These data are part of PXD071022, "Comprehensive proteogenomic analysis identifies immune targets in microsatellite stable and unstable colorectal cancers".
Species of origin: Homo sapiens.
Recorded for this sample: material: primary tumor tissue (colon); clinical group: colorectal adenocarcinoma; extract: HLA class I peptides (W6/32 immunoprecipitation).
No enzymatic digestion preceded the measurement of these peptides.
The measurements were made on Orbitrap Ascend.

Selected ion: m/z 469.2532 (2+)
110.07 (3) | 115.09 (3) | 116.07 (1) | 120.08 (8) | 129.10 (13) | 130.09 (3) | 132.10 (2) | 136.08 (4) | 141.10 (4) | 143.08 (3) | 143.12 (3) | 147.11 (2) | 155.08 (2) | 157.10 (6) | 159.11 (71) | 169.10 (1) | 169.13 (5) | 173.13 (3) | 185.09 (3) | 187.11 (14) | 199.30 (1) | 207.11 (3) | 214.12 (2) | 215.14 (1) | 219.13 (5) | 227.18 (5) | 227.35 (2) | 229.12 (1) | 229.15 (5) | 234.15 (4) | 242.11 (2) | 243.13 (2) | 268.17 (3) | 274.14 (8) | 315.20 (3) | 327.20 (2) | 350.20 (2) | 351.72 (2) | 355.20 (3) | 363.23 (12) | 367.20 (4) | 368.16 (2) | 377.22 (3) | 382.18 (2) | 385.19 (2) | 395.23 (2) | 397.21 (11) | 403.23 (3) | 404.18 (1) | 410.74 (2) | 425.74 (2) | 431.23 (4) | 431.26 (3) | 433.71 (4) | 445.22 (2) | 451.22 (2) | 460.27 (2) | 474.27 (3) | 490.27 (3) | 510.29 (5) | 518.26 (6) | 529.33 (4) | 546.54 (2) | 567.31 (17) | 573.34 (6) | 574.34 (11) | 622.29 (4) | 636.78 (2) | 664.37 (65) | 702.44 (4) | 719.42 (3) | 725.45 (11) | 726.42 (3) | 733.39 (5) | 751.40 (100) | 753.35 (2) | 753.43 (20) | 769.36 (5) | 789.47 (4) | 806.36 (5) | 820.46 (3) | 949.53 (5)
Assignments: 129.10 y(1)-H2O, 130.09 y(1)-NH3, 136.08 immonium Y, 147.11 y(1), 155.08 int(PG), 157.10 int(SP-CO), 159.11 a(2), 169.10 b(2)-H2O, 185.09 int(SP), 187.11 b(2), 234.15 y(2), 242.11 int(SPG), 268.17 int(PGL), 274.14 b(3), 355.20 int(SPGL), 367.20 y(7)-H2O(2+), 397.21 y(3), 425.74 y(8)(2+), 431.23 int(PGLY), 510.29 y(4), 518.26 int(PGLYS), 567.31 y(5), 664.37 y(6), 733.39 y(7)-H2O, 751.40 y(7)
Best match: SVSPGLYSK
Est. probability: 99%
Other possibilities: n/a
Mods: none
Theoretical neutral mass: 936.4916 Da
Mass error: +0.2 ppm
Backbone bonds with an ion: 8 of 8
Taxon: Homo sapiens
Precursor neutral mass: 936.492 Da
Apparently also in the isolation window: AAAPVLTPAK, charge 2, m/z 469.79; its peaks: 143.08 b(2), 214.12 b(3), 315.20 y(3), 529.33 y(5), 725.45 y(7)